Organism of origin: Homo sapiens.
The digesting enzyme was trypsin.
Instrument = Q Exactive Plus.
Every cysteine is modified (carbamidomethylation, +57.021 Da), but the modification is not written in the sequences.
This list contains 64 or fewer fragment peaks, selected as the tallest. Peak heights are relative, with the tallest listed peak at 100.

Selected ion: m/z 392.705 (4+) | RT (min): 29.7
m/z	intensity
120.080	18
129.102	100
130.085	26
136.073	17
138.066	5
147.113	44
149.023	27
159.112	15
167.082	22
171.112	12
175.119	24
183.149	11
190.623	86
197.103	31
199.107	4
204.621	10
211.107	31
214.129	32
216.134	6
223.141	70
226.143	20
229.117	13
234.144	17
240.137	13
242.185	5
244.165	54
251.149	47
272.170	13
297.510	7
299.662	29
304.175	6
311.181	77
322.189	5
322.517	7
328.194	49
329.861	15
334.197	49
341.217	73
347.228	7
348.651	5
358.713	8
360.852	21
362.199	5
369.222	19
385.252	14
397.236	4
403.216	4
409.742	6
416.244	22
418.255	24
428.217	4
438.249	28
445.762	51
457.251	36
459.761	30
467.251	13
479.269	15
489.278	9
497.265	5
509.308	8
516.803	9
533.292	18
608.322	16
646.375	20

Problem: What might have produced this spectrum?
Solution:
1. GRPPAEKLS(ph)PNPPK | 0.99

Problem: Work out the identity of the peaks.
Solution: 129.10 (y1-H2O) | 130.09 (y1-NH3) | 147.11 (y1) | 171.11 (y3 2+) | 197.10 (b2-NH3) | 204.62 (b4 2+) | 214.13 (b2) | 240.14 (b5 2+) | 244.17 (y2) | 311.18 (b3) | 341.22 (y3) | 416.24 (b8-H2O 2+) | 459.76 (b9-H3PO4 2+) | 479.27 (b5)

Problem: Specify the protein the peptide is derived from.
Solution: SWI/SNF-related matrix-associated actin-dependent regulator of chromatin subfamily A member 2 (SMARCA2, P51531), residues 1369 to 1382.

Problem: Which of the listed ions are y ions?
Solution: y1, y2 and y3.